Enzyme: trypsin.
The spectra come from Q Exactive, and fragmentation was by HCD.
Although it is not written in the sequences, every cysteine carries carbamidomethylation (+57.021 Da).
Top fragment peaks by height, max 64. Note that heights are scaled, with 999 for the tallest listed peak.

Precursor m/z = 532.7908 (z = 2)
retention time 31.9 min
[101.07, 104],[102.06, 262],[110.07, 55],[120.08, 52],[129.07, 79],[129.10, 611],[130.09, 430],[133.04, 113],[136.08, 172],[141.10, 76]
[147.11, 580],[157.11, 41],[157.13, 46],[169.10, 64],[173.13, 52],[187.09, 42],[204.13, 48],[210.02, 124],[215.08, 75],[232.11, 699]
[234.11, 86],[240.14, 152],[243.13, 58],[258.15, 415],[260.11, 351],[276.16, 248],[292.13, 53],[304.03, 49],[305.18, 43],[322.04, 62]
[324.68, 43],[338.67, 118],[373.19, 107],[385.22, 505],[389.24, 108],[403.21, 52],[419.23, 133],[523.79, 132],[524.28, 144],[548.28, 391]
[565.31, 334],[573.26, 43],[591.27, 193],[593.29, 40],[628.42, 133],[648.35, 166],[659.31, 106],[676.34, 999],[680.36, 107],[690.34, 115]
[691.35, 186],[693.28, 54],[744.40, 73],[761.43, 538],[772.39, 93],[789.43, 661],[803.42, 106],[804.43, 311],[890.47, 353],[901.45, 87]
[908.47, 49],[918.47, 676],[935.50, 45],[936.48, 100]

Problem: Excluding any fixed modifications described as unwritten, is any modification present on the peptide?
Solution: No reportable modification.

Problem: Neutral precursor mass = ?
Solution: (m/z − 1.00728) × 2 = 1063.567 Da.

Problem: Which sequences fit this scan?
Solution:
- RLDYQLEK, probability 99%

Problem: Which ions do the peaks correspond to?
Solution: 676.34 (b5), 918.47 (b7), 789.43 (b6), 129.10 (y1-18), 147.11 (y1), 761.43 (a6), 385.22 (b3), 130.09 (y1-17), 258.15 (y2-18), 548.28 (b4), 890.47 (a7), 102.06 (imm(E)), 276.16 (y2), 136.08 (imm(Y)), 648.35 (a5), 524.28 (parent-17(2+)), 523.79 (parent-18(2+)), 338.67 (b5(2+)), 389.24 (y3), 680.36 (y5), 659.31 (b5-17), 101.07 (imm(Q)), 772.39 (b6-17), 901.45 (b7-17), 243.13 (internal LE), 292.13 (internal YQ), 908.47 (y7)